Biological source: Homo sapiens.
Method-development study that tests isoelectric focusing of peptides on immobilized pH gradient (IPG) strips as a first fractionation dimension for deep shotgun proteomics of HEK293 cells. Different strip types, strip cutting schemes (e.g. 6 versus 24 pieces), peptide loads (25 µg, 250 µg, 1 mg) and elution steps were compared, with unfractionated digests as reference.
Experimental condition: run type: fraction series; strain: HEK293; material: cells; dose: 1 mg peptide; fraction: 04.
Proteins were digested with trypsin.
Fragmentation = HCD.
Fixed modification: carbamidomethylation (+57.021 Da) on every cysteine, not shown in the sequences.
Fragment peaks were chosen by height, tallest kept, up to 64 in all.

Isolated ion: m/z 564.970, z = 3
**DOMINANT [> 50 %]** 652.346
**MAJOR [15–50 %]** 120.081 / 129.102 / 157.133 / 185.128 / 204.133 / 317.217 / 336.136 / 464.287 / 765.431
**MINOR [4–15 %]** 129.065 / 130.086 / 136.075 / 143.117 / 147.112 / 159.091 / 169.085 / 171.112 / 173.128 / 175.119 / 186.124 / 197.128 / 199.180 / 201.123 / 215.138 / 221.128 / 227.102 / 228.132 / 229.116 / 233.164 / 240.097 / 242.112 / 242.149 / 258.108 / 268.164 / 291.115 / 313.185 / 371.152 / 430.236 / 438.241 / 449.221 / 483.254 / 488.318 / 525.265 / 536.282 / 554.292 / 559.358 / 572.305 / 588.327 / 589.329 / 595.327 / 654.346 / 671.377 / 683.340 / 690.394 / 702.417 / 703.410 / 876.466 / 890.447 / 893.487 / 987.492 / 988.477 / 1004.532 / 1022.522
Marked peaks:
147.112 → y1
204.133 → y2
317.217 → y3
464.287 → y4
595.327 → y5
652.346 → y6
765.431 → y7
893.487 → y8
1022.522 → y9
185.128 → b2
313.185 → b3
572.305 → b6
671.377 → b7
129.102 → y1-H2O
130.086 → y1-NH3
186.124 → y2-H2O
876.466 → y8-NH3
1004.532 → y9-H2O
483.254 → b5-H2O
554.292 → b6-H2O
654.346 → b7-NH3
157.133 → a2
143.117 → int AV-CO
171.112 → int AV
201.123 → int VE-CO
229.116 → int VE
240.097 → int EQ-H2O
242.149 → int LQ
258.108 → int EQ
336.136 → int GMF
449.221 → int IGMF
120.081 → imm(F)
First choice: ALQSTAVEQIGMFLGK [99%]
Modified residues: none
Formula: C75H125N19O23S
Monoisotopic mass: 1691.8916 Da
Measured neutral mass: 1691.888 Da